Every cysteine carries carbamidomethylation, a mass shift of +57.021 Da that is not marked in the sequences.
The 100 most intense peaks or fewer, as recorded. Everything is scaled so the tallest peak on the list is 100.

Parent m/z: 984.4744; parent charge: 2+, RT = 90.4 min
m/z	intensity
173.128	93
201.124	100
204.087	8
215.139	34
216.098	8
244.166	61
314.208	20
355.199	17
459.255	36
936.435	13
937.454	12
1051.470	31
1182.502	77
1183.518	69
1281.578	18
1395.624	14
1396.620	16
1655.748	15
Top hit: TVLTSANVMDENSFSQPK (almost certain)
Chemical formula: C83H134N22O31S | Theoretical neutral mass: 1966.9306 Da | Precursor mass error: +1.8 ppm | Matched intensity: 84% | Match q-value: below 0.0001 | Order not fixed by the main ion series: T1-V2, T4-A6, E11-F14, S15-Q16, P17-K18
Peaks accounted for: 244.166 y2 | 459.255 y4 | 936.435 y8 | 1051.470 y9 | 1182.502 y10 | 1281.578 y11 | 1395.624 y12 | 201.124 b2 | 314.208 b3 | 355.199 y3-NH3 | 173.128 a2 | 215.139 int(LT) | 216.098 int(SQ) | 1396.620 y12 isotope

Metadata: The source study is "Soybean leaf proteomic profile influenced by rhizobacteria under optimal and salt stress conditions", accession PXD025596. The biological source of the sample is Glycine max. Sample conditions: material: leaf; setting: growth chamber, vermiculite; time: 28 days after planting. Digest: trypsin. The measurements were made on Q Exactive HF.